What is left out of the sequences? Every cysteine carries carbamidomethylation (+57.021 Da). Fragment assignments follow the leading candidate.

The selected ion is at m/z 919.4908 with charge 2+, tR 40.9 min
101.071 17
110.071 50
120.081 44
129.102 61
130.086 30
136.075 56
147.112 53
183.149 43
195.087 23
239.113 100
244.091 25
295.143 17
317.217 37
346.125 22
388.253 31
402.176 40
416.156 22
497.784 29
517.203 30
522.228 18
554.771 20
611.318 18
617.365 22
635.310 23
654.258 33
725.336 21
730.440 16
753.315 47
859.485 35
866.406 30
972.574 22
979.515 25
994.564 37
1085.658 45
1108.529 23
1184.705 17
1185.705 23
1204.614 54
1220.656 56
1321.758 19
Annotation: 147.112 = y1 +K; 317.217 = y3 +GL; 388.253 = y4 +A; 617.365 = y6 +TQ; 730.440 = y7 +L; 859.485 = y8 +E; 972.574 = y9 +I; 1085.658 = y10 +L; 1184.705 = y11 +V; 1321.758 = y12 +H; 239.113 = b2 +TH; 402.176 = b3 +Y; 517.203 = b4 +D; 654.258 = b5 +H; 866.406 = b7 +VL; 979.515 = b8 +I; 1108.529 = b9 +E; 554.771 = b9^2; 611.318 = b10^2 +L; 129.102 = y1-H2O; 130.086 = y1-NH3; 416.156 = internal HYD; 101.071 = Q immonium; 110.071 = H immonium; 136.075 = Y immonium; 1185.705 = y11 13C
Candidate peptides:
  THYDHVLIELTQAGLK, firm
Modifications: none
Bond coverage: 12 of 15
Protein match: DNA replication licensing factor MCM6 (MCM6, Q14566)
Observed mass: 1836.967 Da
Residues whose order the peaks leave open: T1-H2, T11-Q12, G14-L15

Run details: This one is from Homo sapiens. Sample conditions: run type: fraction series; strain: HCCLM3; material: cells; health: hepatocellular carcinoma; method: Q Exactive, data-dependent LC-MS/MS. Fragmentation by HCD.